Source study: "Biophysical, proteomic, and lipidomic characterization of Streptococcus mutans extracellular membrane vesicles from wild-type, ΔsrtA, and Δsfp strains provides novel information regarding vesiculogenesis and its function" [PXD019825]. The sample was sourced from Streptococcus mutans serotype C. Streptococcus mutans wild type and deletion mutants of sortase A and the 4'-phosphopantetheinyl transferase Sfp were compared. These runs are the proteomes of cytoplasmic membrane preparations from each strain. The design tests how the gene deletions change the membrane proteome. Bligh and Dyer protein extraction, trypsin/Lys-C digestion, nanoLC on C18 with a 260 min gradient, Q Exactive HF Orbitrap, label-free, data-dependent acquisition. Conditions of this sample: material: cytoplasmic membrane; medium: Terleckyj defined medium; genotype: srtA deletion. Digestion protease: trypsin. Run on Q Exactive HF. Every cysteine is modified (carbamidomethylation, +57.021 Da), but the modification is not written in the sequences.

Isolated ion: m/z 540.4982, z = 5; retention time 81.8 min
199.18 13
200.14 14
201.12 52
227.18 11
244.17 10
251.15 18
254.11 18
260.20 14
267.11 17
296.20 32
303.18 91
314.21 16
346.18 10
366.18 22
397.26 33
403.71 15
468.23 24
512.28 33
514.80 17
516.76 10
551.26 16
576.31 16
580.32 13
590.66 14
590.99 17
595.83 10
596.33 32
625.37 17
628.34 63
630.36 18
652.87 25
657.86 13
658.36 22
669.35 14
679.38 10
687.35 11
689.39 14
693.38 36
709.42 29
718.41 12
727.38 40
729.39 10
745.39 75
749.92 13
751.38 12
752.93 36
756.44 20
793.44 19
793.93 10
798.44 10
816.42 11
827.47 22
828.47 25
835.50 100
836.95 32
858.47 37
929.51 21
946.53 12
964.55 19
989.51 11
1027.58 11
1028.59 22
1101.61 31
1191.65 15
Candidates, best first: {"MGIKDISIAPSSIANVHEPLIDHIK": "near certain"}
PTMs: none
Formula: C120H200N32O36S
Calculated mass: 2697.4524 Da
Error: +0.8 ppm
Protein: Citrate lyase alpha chain (citF, A0AAX1K3X1)
Species: Streptococcus mutans
Observed mass: 2697.455 Da
Interpreted peaks: y(2) = 260.20; ISI-H2O internal = 296.20; ISI internal = 314.21; VHE internal = 366.18; y(3) = 397.26; y(4) = 512.28; PLIDH internal = 576.31; y(16)+++ = 590.66; y(16)+++ isotope = 590.99; y(5) = 625.37; y(11)++ = 657.86; b(6) = 658.36; PLIDHI internal = 689.39; y(12)++ = 693.38; b(7)-H2O = 727.38; b(7) = 745.39; y(13)++ = 749.92; y(14)++ = 793.44; y(7) = 835.50; y(15)++ = 836.95; b(8) = 858.47; b(9) = 929.51; y(8)-H2O = 946.53; y(8) = 964.55; y(9) = 1101.61